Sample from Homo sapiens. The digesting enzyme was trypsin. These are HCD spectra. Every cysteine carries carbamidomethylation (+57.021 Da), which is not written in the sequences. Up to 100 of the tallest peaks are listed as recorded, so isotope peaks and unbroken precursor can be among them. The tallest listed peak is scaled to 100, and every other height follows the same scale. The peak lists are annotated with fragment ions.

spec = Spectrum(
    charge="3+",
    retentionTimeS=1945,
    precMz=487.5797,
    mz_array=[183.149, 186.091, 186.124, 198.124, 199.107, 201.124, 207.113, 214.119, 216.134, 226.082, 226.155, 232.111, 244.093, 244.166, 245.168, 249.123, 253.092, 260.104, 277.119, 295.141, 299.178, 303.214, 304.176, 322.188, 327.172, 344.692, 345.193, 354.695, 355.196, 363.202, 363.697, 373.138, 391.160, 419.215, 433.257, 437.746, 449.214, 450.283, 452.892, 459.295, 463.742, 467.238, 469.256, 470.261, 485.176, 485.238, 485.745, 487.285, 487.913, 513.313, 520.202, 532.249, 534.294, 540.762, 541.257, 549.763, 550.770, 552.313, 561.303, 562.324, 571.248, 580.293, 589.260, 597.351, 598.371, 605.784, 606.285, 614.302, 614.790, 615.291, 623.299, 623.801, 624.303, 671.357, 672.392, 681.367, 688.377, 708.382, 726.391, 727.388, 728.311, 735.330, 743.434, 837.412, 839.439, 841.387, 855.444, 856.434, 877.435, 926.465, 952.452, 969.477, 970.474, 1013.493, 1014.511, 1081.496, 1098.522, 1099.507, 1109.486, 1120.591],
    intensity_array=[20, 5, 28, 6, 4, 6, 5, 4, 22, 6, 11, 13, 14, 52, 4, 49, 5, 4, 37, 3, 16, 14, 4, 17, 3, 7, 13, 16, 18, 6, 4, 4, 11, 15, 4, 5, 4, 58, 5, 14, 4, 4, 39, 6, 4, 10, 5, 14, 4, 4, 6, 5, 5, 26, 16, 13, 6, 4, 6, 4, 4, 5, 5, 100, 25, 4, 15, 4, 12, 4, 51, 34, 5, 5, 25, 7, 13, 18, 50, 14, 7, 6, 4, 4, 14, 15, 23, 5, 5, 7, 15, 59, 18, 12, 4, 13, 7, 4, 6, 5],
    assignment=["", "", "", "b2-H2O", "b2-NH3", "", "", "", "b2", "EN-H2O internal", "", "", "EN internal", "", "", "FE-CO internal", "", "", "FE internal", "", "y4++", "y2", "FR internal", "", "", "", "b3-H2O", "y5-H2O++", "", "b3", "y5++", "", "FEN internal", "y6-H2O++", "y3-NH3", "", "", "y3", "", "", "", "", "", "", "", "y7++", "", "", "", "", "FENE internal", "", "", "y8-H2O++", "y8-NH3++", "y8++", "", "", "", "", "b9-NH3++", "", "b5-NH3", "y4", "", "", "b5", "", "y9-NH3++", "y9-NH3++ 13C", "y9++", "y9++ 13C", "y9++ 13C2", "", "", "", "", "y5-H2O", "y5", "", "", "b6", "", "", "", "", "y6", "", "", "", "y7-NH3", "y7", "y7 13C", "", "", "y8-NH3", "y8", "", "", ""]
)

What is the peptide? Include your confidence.
SKFENEEFFRK
Confidence in the match: high, 99%
Competing matches: none found